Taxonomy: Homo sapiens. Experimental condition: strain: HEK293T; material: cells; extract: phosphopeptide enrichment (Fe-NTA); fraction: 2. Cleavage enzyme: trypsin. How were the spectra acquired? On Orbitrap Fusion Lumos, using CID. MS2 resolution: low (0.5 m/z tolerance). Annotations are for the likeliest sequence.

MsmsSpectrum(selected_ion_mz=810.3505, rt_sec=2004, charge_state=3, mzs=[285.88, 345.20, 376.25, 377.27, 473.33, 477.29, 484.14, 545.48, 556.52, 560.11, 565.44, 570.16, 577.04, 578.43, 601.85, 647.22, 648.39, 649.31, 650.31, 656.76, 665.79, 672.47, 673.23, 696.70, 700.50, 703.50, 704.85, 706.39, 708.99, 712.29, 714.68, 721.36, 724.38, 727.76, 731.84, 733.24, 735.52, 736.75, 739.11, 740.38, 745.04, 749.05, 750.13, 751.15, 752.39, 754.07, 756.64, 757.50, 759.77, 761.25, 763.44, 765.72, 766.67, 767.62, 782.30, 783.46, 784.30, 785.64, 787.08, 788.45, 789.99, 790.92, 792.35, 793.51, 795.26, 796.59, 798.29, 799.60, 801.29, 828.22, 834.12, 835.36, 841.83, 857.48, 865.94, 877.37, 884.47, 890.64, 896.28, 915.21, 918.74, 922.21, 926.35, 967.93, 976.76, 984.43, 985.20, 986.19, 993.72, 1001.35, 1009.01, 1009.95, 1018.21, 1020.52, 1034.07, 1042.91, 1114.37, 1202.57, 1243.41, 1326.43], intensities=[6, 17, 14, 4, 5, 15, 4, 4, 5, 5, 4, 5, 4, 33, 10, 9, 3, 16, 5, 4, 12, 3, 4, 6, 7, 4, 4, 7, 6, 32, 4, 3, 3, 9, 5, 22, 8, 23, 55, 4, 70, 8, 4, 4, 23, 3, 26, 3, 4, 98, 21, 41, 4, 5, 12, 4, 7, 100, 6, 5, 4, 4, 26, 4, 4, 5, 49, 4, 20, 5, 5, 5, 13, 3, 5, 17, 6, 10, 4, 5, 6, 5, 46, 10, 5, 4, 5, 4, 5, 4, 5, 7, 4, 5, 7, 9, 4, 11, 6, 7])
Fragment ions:
345.20,b1
376.25,y1
377.27,y1+i
477.29,y2
565.44,y8(2+)
578.43,y3
601.85,b9-H3PO4(2+)
649.31,y4
650.31,y4+i
665.79,b10-H3PO4(2+)
763.44,y5
798.29,b11(2+) or y12(2+)
835.36,b5
841.83,b13-H3PO4(2+)
877.37,b14-H3PO4(2+)
890.64,b13(2+)
926.35,b14(2+)
967.93,b15-H2O(2+)
984.43,y7-NH3
1020.52,b7
1042.91,y16(2+)
1202.57,b9-H3PO4
Rank 1: (+229.16)-DPPS(+79.97)EANS(+79.97)IQS(+79.97)ANATTK(+229.16), 85%
Protein: RING1 and YY1-binding protein (RYBP, Q8N488); Location: 120-136; Protein's organism: Homo sapiens; Neutral mass: 2428.030 Da